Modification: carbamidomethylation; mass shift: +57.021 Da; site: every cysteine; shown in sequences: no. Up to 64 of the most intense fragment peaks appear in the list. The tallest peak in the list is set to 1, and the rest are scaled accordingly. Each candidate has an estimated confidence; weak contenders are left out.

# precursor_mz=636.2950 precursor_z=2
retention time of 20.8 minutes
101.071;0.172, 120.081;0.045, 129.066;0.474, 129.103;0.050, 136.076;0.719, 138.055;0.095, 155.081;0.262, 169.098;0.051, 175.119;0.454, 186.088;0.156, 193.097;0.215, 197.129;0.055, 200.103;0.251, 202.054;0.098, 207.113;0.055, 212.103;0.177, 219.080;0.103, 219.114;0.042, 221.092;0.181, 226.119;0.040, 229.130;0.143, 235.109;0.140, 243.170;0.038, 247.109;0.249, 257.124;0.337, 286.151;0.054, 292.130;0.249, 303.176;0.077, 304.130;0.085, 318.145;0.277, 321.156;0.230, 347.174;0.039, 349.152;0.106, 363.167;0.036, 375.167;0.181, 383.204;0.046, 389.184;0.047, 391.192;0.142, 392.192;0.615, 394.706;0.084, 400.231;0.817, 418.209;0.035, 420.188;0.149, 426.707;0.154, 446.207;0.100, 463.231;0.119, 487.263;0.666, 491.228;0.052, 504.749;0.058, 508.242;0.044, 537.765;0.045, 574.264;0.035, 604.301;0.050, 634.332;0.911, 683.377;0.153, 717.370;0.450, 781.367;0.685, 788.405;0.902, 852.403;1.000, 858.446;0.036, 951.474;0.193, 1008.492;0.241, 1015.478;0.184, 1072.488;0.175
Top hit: AGAGYAM[Oxidation]FSPQR
Conf.: 99%
Molecular formula: C55H82N16O17S
Monoisotopic mass: 1270.5765 Da
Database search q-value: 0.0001
Order taken from the database: A1-G2
Peak assignments: [(175.119, "y_1"), (303.176, "y_2"), (400.231, "y_3"), (487.263, "y_4"), (634.332, "y_5"), (781.367, "y_6"), (391.192, "y_6^2+"), (852.403, "y_7"), (426.707, "y_7^2+"), (1015.478, "y_8"), (508.242, "y_8^2+"), (1072.488, "y_9"), (129.066, "b_2"), (200.103, "b_3"), (257.124, "b_4"), (420.188, "b_5"), (491.228, "b_6"), (286.151, "y_2-NH3"), (383.204, "y_3-NH3"), (717.370, "y_6-CH4SO"), (788.405, "y_7-CH4SO"), (394.706, "y_7-CH4SO^2+"), (951.474, "y_8-CH4SO"), (1008.492, "y_9-CH4SO"), (574.264, "b_7-CH4SO"), (101.071, "a_2"), (229.130, "a_4"), (392.192, "a_5"), (463.231, "a_6"), (604.301, "prec-CH4SO^2+"), (186.088, "int(GAG)"), (193.097, "int(GY-CO)"), (207.113, "int(YA-CO)"), (219.080, "int(AM[Oxidation])"), (221.092, "int(GY)"), (226.119, "int(PQ)"), (235.109, "int(YA)"), (292.130, "int(AGY)"), (349.152, "int(GAGY)"), (363.167, "int(AGYA)"), (120.081, "immonium F"), (136.076, "immonium Y")]

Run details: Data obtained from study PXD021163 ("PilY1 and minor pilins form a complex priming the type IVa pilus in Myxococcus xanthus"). Sample source (organism): Myxococcus xanthus DK 1622. Conditions of this sample: strain: DK1622 derivative. Digestion enzyme: trypsin. Source instrument: Q Exactive.